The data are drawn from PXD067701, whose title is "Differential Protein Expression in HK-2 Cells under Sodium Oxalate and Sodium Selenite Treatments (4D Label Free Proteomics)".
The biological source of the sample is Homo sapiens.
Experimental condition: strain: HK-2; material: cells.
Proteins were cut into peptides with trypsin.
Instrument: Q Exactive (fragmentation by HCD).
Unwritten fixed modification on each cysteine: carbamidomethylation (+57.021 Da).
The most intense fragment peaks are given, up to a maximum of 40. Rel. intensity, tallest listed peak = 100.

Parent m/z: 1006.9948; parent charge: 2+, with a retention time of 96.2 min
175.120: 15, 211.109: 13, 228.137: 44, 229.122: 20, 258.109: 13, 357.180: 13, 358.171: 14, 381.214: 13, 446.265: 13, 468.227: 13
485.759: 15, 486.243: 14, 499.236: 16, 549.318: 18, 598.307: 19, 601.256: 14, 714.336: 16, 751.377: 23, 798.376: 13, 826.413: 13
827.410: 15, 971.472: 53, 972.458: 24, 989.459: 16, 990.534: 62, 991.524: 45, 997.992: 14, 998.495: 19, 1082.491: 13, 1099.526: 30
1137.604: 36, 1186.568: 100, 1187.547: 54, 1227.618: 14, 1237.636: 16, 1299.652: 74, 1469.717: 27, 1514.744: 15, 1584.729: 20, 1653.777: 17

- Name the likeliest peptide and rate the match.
  LDEADGLLSQGYSDFINR
Chance of being right: 99%

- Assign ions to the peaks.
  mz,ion
175.120,y1
211.109,b2-18
228.137,internal IN
229.122,b2
357.180,internal ADGL
549.318,y4
601.256,b6
714.336,b7
751.377,y6
827.410,b8
971.472,y8
997.992,precursor-18^2
998.495,precursor-17^2
1082.491,b11-17
1099.526,b11
1186.568,y10
1299.652,y11
1469.717,y13